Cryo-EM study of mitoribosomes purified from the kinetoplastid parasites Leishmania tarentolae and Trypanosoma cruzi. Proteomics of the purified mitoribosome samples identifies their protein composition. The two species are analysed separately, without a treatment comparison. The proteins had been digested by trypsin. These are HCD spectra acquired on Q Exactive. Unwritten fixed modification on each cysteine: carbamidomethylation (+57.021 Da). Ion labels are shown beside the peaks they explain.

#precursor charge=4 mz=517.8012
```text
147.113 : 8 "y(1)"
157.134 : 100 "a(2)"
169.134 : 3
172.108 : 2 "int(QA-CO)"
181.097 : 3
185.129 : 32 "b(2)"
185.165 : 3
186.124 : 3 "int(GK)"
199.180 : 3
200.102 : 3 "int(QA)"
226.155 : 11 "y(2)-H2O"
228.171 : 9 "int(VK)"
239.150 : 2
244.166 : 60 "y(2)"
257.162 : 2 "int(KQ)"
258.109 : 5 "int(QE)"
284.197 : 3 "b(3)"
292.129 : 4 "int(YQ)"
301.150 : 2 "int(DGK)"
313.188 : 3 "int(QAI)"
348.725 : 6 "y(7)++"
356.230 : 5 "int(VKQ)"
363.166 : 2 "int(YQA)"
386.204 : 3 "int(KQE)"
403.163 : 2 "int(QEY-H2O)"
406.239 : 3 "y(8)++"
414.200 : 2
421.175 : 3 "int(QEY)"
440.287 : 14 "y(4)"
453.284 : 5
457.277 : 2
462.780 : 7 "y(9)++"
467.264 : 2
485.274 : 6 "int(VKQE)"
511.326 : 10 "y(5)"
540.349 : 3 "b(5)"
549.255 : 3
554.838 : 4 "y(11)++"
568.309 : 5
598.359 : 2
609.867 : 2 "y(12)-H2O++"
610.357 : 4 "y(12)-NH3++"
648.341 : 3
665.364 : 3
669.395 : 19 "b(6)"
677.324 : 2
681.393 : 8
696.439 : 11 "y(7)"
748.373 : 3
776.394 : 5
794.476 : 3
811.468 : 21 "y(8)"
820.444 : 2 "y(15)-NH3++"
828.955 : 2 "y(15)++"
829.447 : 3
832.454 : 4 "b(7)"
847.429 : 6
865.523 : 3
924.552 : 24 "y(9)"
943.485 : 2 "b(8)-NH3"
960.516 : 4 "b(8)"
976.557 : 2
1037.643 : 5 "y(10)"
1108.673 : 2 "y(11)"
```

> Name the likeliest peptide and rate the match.
AIVKQEYQAILDGKAPVPK (secure, 99%)

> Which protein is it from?
Pentacotripeptide-repeat region of PRORP domain-containing protein (LtaPh_2017200, A0A640KET7, Leishmania tarentolae), residues 785 to 803.

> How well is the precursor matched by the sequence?
Theoretical m/z 517.8005; mass error +1.4 ppm.